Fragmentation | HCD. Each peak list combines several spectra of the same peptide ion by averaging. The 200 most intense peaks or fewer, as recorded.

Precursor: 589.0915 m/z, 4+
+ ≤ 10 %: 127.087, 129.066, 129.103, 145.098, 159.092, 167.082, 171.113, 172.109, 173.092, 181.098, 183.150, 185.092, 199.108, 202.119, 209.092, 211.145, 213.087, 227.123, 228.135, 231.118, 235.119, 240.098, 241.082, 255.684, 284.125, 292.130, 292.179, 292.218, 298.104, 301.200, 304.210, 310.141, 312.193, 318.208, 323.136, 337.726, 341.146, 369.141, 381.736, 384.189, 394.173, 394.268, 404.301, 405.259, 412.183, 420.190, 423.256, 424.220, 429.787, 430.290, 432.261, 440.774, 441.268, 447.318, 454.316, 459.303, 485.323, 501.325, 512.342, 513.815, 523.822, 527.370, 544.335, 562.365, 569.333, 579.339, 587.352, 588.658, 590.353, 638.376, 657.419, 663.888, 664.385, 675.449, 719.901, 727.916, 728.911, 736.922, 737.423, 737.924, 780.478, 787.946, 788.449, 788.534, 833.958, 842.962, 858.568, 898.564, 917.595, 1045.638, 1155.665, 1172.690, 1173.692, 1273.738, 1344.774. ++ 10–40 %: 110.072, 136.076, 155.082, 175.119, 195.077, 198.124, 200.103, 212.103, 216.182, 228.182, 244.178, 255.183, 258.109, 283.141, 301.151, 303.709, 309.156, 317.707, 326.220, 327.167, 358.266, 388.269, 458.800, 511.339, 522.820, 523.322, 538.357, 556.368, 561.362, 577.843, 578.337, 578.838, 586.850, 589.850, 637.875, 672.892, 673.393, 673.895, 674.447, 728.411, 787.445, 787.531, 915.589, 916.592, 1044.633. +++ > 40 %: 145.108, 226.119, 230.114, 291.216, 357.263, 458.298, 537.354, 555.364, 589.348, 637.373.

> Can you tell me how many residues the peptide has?
Residues: 19.

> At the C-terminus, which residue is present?
R, that is, arginine.

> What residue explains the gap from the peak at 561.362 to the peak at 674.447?
A gap of 113.085 fits leucine or isoleucine (L/I), residue mass 113.084.

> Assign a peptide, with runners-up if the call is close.
[+144.1021]-VLPTPQTQATQEGALLNK[+144.1021]R
Estimated probability: 99%

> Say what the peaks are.
129.066 is internal-GA, 145.098 is internal-AT-CO, 145.108 is whole tag, 155.082 is internal-AT-H2O, 171.113 is internal-PT-CO, 172.109 is internal-QA-CO, 173.092 is internal-AT, 175.119 is y1, 181.098 is internal-PT-H2O, 183.150 is internal-LP-CO, 198.124 is internal-PQ-CO, 199.108 is internal-PT, 200.103 is internal-QA, 202.119 is internal-QT-CO, 211.145 is internal-LP, 212.103 is internal-QT-H2O, 216.182 is a1, 226.119 is internal-PQ, 227.123 is internal-PQ isotope, 228.135 is internal-LN, 230.114 is internal-QT, 231.118 is internal-QT isotope, 240.098 is internal-QE-H2O, 244.178 is b1, 258.109 is internal-QE, 283.141 is internal-TQA-H2O, 301.151 is internal-TQA, 309.156 is internal-TPQ-H2O, 312.193 is internal-LPT, 327.167 is internal-TPQ, 337.726 is y4++, 357.263 is b2, 358.266 is b2 isotope, 394.268 is y5++, 424.220 is internal-PTPQ, 429.787 is y6++, 430.290 is y2-NH3, 447.318 is y2, 454.316 is b3, 458.298 is y7++, 458.800 is y7++ isotope, 459.303 is y7++ 2nd isotope, 513.815 is y8-H2O++, 522.820 is y8++, 523.322 is y8++ isotope, 523.822 is y8++ 2nd isotope, 527.370 is a4, 537.354 is b4-H2O, 538.357 is b4-H2O isotope, 544.335 is y3-NH3, 555.364 is b4, 556.368 is b4 isotope, 561.362 is y3, 562.365 is y3 isotope, 577.843 is y9-H2O++, 578.337 is y9-NH3++, 578.838 is y9-NH3++ isotope, 579.339 is y9-NH3++ 2nd isotope, 586.850 is y9++, 587.352 is y9++ isotope, 637.373 is y10++, 637.875 is y10++ isotope, 638.376 is y10++ 2nd isotope, 657.419 is y4-NH3, 663.888 is y11-H2O++, 664.385 is y11-H2O++ isotope, 672.892 is y11++, 673.393 is y11++ isotope, 673.895 is y11++ 2nd isotope, 674.447 is y4, 675.449 is y4 isotope, 727.916 is y12-H2O++, 728.411 is y12-NH3++, 728.911 is y12-NH3++ isotope, 736.922 is y12++, 737.423 is y12++ isotope, 737.924 is y12++ 2nd isotope, 780.478 is b6, 787.445 is y13++, 787.531 is y5, 787.946 is y13++ isotope, 788.449 is y13++ 2nd isotope, 788.534 is y5 isotope, 842.962 is y14-NH3++, 858.568 is y6, 898.564 is y7-NH3, 915.589 is y7, 916.592 is y7 isotope, 917.595 is y7 2nd isotope, 1044.633 is y8, 1045.638 is y8 isotope, 1155.665 is y9-NH3, 1172.690 is y9, 1173.692 is y9 isotope, 1273.738 is y10, 1344.774 is y11

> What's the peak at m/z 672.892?
At m/z 672.892 the ion is y11++, which denotes the last 11 residues (ATQEGALLNKR), charge 2+.

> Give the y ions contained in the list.
y1, y2, y3, y4, y5, y6, y7, y8, y9, y10, y11, y12 and y13.

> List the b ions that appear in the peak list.
b1, b2, b3, b4 and b6.